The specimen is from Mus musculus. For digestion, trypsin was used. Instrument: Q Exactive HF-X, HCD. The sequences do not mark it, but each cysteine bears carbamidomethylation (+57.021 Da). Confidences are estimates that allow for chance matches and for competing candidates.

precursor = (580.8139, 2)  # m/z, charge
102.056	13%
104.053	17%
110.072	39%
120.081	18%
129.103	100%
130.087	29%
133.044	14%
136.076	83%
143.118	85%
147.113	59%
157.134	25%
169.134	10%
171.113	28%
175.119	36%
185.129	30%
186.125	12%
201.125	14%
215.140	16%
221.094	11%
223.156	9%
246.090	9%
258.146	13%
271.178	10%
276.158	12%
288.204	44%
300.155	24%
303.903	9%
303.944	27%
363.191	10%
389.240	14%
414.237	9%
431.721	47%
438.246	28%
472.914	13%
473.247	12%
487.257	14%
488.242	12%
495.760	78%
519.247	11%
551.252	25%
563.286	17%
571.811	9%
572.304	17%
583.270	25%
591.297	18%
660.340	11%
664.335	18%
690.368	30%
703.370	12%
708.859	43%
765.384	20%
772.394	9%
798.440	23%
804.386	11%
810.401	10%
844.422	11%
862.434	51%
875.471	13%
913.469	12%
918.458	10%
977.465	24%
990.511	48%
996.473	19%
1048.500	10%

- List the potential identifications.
  #1 GLN[+0.9840]GKVSDLEK | 0.99

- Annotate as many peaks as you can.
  [(147.113, "y1"), (276.158, "y2"), (389.240, "y3"), (591.297, "y5"), (690.368, "y6"), (438.246, "y8²⁺"), (990.511, "y9"), (495.760, "y9²⁺"), (171.113, "b2"), (129.103, "y1-H2O"), (130.087, "y1-NH3"), (143.118, "a2"), (258.146, "a3"), (571.811, "precursor-H2O²⁺"), (572.304, "precursor-NH3²⁺"), (414.237, "internal LN[+0.9840]GK"), (102.056, "immonium E")]

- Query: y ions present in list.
  y1, y2, y3, y5, y6, y8 and y9.

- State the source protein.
  Spectrin alpha chain, non-erythrocytic 1 (Sptan1, P16546), residues 1953 to 1963.

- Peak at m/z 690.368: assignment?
  mz=690.368; ion=y6; description=the last 6 residues (VSDLEK), charge 1+

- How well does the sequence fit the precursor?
  Calculated m/z 580.8115 implies an error of +4.1 ppm.